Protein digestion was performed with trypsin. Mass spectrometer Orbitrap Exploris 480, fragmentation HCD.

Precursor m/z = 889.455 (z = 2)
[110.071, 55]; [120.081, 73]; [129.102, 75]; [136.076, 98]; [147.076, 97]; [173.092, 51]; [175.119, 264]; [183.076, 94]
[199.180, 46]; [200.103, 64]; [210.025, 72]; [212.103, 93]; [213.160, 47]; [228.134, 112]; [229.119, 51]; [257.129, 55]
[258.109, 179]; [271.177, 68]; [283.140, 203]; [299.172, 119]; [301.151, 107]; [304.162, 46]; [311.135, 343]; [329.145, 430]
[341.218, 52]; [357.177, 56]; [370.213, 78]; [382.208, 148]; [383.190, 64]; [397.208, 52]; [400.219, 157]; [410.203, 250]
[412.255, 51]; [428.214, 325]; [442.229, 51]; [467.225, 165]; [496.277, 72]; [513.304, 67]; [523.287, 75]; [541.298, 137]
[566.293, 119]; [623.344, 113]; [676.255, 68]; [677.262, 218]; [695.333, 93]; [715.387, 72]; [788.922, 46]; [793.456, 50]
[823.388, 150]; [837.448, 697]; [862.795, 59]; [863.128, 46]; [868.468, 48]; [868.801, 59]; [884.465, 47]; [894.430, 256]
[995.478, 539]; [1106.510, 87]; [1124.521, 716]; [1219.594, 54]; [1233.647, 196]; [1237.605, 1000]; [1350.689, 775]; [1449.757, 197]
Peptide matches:
1. EAGAVILETAQEVYER: firm, 99%
Chemical formula: C77H124N20O28
Cleavages seen: 13 of 15
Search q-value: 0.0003
Observed mass: 1776.895 Da
What each peak is: 175.119: y1 +R; 304.162: y2 +E; 467.225: y3 +Y; 566.293: y4 +V; 695.333: y5 +E; 823.388: y6 +Q; 894.430: y7 +A; 995.478: y8 +T; 1124.521: y9 +E; 1237.605: y10 +L; 1350.689: y11 +I; 1449.757: y12 +V; 258.109: b3 +EAG; 329.145: b4 +A; 428.214: b5 +V; 541.298: b6 +I; 884.465: b9 +LET; 1106.510: y9-H2O; 1219.594: y10-H2O; 183.076: b2-H2O; 311.135: b4-H2O; 410.203: b5-H2O; 523.287: b6-H2O; 173.092: a2; 301.151: a4; 400.219: a5; 513.304: a6; 200.103: int. AQ; 213.160: int. VI; 228.134: int. GAV; 229.119: int. EV; 299.172: int. AGAV; 341.218: int. GAVI; 357.177: int. QEV; 136.076: imm Y